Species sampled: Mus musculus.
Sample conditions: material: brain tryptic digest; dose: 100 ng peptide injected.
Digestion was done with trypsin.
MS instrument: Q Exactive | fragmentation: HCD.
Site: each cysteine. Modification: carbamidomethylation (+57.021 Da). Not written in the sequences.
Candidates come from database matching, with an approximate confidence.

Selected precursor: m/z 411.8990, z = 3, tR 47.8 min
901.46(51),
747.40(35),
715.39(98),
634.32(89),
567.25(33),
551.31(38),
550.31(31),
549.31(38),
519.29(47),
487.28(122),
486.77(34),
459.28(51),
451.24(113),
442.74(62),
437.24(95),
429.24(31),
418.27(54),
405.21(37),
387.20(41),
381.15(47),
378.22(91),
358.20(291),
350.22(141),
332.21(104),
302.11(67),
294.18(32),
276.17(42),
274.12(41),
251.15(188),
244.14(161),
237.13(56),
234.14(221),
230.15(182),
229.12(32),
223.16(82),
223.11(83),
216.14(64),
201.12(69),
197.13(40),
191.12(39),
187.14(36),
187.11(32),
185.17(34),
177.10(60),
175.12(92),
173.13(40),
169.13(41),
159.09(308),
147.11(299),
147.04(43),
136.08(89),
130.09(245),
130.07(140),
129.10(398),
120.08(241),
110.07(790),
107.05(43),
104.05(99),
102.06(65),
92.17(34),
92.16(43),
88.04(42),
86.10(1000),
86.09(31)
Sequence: HLVHLDWVSK
Confidence: 99%
Alternative assignments: none
Precursor error: +6.9 ppm | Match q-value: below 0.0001 | Neutral mass: 1232.675 Da | Order taken from the database: H1-L2
Explained peaks: 86.10 Imm-L/I, 88.04 Imm-D, 110.07 Imm-H, 129.10 y1-H2O, 130.09 y1-NH3, 147.11 y1, 159.09 Imm-W, 187.11 internal VS, 201.12 internal LD-CO, 216.14 y2-H2O, 223.16 a2, 229.12 internal LD, 234.14 y2, 237.13 internal VH, 244.14 b4^2, 251.15 b2, 274.12 internal DW-CO, 302.11 internal DW, 332.21 b3-H2O, 350.22 b3, 358.20 b6^2, 442.74 y7^2, 451.24 b7^2, 459.28 a4, 487.28 b4, 519.29 y4, 634.32 y5, 715.39 b6, 747.40 y6, 901.46 b7